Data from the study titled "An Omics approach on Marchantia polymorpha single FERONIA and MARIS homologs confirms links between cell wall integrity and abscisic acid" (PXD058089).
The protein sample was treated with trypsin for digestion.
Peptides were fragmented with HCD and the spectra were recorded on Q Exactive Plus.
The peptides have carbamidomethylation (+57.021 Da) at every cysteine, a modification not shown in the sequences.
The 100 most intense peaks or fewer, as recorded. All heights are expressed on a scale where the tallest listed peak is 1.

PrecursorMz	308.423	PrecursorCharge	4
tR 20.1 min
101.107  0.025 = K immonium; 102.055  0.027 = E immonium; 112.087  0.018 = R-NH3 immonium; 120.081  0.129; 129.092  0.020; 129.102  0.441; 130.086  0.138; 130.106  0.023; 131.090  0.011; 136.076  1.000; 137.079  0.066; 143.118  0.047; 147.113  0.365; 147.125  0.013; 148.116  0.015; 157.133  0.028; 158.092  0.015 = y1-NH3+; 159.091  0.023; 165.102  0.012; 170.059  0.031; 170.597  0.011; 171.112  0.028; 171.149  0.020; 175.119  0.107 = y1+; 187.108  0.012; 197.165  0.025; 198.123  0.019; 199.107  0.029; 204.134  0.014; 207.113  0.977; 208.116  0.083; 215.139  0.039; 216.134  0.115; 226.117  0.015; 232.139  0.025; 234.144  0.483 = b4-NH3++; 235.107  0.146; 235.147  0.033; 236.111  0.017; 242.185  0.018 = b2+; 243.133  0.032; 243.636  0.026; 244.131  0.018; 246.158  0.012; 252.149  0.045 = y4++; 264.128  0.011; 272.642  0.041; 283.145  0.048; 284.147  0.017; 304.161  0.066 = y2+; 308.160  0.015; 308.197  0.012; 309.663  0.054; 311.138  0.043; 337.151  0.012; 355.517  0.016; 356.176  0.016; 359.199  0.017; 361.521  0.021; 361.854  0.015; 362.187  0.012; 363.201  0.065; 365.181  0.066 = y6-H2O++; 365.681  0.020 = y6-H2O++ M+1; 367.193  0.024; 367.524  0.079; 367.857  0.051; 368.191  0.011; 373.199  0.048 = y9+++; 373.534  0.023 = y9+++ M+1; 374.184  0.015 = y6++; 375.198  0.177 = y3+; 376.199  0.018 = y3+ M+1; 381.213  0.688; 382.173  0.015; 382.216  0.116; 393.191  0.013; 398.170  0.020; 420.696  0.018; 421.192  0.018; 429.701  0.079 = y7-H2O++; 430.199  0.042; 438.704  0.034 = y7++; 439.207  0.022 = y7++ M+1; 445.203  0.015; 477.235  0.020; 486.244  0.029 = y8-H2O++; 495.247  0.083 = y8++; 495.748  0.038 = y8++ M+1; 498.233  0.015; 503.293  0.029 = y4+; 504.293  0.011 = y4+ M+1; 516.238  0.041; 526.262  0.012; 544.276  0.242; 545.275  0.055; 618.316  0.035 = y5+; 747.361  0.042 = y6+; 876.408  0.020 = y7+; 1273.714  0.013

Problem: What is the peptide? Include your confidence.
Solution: LKLEEDKAER (0.99)

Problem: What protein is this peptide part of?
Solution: UBA domain-containing protein (AXG93_2550s1560, A0A176VMJ1), residues 286 to 295 (not unique: other genes encoding it, 1).

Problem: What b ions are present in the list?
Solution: b2.

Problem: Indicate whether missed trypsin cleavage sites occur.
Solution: n = 2; after K2 and K7.

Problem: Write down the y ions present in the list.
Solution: y1, y2, y3, y4, y5, y6, y7, y8 and y9.